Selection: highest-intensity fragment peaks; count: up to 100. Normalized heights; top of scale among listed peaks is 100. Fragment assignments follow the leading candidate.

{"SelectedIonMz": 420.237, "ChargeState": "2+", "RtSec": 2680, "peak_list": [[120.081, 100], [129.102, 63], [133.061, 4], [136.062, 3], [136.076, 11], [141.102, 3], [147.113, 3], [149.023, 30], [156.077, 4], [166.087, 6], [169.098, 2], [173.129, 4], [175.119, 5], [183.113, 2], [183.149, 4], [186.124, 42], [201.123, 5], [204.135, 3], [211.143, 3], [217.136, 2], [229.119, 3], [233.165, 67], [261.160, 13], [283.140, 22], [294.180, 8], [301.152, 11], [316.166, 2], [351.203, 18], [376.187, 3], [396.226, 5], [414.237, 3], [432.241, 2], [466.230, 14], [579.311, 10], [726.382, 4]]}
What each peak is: 166.087 [y1 +F]; 294.180 [y2 +K]; 351.203 [y3 +G]; 466.230 [y4 +D]; 579.311 [y5 +I]; 726.382 [y6 +F]; 261.160 [b2 +LF]; 233.165 [a2]; 186.124 [int(GK)]; 201.123 [int(ID-28)]; 229.119 [int(ID)]; 301.152 [int(DGK)]; 376.187 [int(FID)]; 414.237 [int(IDGK)]; 120.081 [Imm-F]
Potential peptides:
1. LFIDGKF (confidence 0.99)
Molecular formula: C42H62N8O10
Share of listed intensity explained: 63%
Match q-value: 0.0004
Protein match: Methylmalonate-semialdehyde/malonate-semialdehyde dehydrogenase [acylating], mitochondrial (Aldh6a1, Q9EQ20)
Observed mass: 838.459 Da
Specificity: one end was not made by the enzyme
Residues whose order the peaks leave open: none

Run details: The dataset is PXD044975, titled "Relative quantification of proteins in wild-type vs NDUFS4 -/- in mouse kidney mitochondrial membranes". The sample material stems from Mus musculus. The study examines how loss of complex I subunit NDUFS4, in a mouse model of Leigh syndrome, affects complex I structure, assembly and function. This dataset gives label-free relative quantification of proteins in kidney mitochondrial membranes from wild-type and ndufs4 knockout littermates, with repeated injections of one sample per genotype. Experimental condition: material: kidney mitochondrial membranes; genotype: Ndufs4 knockout (-/-); health: Leigh syndrome model; time: age 4-5 weeks. Digest: trypsin. Fragment spectra were generated by HCD and measured on Q Exactive HF.